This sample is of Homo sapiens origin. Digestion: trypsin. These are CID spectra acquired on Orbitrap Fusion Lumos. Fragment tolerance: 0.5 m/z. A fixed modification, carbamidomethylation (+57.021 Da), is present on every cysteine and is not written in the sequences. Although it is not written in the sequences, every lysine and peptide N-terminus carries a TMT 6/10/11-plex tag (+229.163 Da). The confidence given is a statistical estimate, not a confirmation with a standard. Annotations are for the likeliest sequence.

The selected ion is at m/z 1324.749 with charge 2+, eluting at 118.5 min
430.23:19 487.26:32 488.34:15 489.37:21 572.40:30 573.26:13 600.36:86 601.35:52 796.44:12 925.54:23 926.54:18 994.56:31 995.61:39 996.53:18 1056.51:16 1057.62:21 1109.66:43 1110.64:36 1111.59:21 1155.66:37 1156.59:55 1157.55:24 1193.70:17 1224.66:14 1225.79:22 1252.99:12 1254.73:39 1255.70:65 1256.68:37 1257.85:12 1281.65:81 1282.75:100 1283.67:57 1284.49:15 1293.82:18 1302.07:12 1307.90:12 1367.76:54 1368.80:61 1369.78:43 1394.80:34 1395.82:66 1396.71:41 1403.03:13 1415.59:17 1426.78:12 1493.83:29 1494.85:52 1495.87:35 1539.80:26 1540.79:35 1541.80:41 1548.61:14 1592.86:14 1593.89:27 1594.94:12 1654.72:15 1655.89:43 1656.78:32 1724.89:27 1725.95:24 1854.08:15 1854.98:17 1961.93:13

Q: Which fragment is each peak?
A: 489.37 [y2 +LK] | 994.56 [y7] | 1109.66 [y8 +D] | 1224.66 [y9 +D] | 1281.65 [y10 +G] | 1394.80 [y11 +I] | 1493.83 [y12 +V] | 1592.86 [y13 +V] | 430.23 [b2 +AE] | 487.26 [b3 +G] | 600.36 [b4 +I] | 796.44 [b6 +PV] | 925.54 [b7 +E] | 1056.51 [b8 +M] | 1155.66 [b9 +V] | 1254.73 [b10 +V] | 1367.76 [b11 +I] | 1539.80 [b13 +GD] | 1654.72 [b14 +D] | 572.40 [a4] | 1110.64 [y8 isotope]

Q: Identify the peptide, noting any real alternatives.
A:
- AEGIPVEMVVIGDDSAFTVLK, probability 99%

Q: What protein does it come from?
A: Triokinase/FMN cyclase (TKFC, Q3LXA3), residues 127 to 147.

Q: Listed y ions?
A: y2, y7, y8, y9, y10, y11, y12 and y13.